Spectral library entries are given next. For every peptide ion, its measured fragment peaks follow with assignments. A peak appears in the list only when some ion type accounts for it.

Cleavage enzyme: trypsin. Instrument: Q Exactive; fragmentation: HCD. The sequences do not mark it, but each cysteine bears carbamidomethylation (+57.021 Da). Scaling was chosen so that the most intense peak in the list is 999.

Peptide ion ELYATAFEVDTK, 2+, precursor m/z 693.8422
- {102.055, 105} a1
- {120.081, 205} immonium F
- {129.102, 285} y1-H2O
- {130.086, 54} y1-NH3
- {136.076, 999} immonium Y
- {145.098, 31} int. AT-CO
- {147.113, 97} y1
- {173.092, 72} int. AT
- {191.118, 31} int. AF-CO
- {201.124, 43} int. EV-CO
- {207.113, 90} int. YA-CO
- {215.139, 619} a2
- {219.112, 55} int. AF
- {225.123, 62} b2-H2O
- {229.118, 32} int. EV
- {230.152, 28} y2-H2O
- {235.107, 81} int. YA
- {243.133, 222} b2
- {248.161, 200} y2
- {249.160, 112} int. LY-CO
- {277.117, 92} int. FE
- {277.153, 43} int. LY
- {316.152, 27} int. VDT
- {348.154, 87} int. AFE
- {363.189, 116} y3
- {388.186, 97} b3-H2O
- {449.203, 84} int. TAFE
- {462.255, 132} y4
- {491.210, 32} int. FEVD
- {560.270, 43} b5-H2O
- {591.297, 95} y5
- {720.352, 39} y6-H2O
- {738.369, 176} y6
- {809.405, 132} y7
- {910.450, 162} y8
- {963.471, 31} y9-H2O
- {981.487, 128} y9
- {1144.550, 60} y10
Match confidence: 0.99

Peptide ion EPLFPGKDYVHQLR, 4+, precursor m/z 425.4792
- {120.081, 999} immonium F
- {127.086, 44} int. PG-CO
- {136.075, 100} immonium Y
- {155.081, 33} int. PG
- {158.091, 37} y1-NH3
- {175.119, 158} y1
- {183.148, 43} int. PL-CO
- {186.123, 121} int. GK
- {209.091, 190} b2-H2O
- {211.144, 58} int. PL
- {244.130, 30} int. KD
- {263.137, 57} int. YV
- {266.123, 28} int. HQ
- {277.163, 131} y4²⁺
- {279.095, 46} int. DY
- {283.175, 51} int. PGK
- {288.203, 168} y2
- {301.150, 76} int. GKD
- {326.699, 24} y5²⁺
- {398.203, 47} int. PGKD
- {404.887, 341} y10³⁺
- {408.229, 33} y6²⁺
- {416.261, 246} y3
- {465.742, 69} y7²⁺
- {529.790, 82} y8²⁺
- {553.319, 392} y4
- {558.301, 242} y9²⁺
- {561.265, 27} int. PGKDY
- {606.826, 197} y10²⁺
- {652.390, 111} y5
- {815.448, 150} y6
- {930.481, 203} y7
Match confidence: 0.99